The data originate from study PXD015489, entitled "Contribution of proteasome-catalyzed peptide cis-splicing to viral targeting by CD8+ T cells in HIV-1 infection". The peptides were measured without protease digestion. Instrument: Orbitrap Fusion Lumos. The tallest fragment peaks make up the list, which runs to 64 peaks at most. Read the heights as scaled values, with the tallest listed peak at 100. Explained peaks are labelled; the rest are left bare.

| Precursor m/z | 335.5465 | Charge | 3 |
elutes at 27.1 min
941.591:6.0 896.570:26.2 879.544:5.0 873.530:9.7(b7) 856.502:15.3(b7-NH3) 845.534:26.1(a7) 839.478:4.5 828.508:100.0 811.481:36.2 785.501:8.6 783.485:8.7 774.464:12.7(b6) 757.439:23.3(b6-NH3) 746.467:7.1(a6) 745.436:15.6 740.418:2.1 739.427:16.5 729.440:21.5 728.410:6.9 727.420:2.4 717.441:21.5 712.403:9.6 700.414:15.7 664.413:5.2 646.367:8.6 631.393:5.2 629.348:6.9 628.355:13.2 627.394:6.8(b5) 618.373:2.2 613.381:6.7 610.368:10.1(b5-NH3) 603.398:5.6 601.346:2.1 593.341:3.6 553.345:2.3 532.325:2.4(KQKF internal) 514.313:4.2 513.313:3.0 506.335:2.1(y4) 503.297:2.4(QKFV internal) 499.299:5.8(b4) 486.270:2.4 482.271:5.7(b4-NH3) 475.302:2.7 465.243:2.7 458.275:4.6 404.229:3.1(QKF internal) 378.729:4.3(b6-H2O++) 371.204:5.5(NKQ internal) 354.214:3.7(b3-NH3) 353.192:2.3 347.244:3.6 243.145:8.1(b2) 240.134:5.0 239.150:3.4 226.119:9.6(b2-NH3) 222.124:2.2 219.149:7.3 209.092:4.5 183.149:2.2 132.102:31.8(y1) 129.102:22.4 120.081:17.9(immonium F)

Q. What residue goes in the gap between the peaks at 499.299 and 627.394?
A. A residue mass of 128.095, that of lysine (K), matches the observed gap of 128.095.

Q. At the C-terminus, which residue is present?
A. L/I, leucine or isoleucine.

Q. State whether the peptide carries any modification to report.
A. No, nothing to report.

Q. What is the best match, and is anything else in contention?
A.
  KNKQKFVL (confidence 99%)

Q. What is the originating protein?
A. Mitotic checkpoint serine/threonine-protein kinase BUB1 (BUB1, O43683), residues 813 to 820.

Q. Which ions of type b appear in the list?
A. b2, b4, b5, b6 and b7.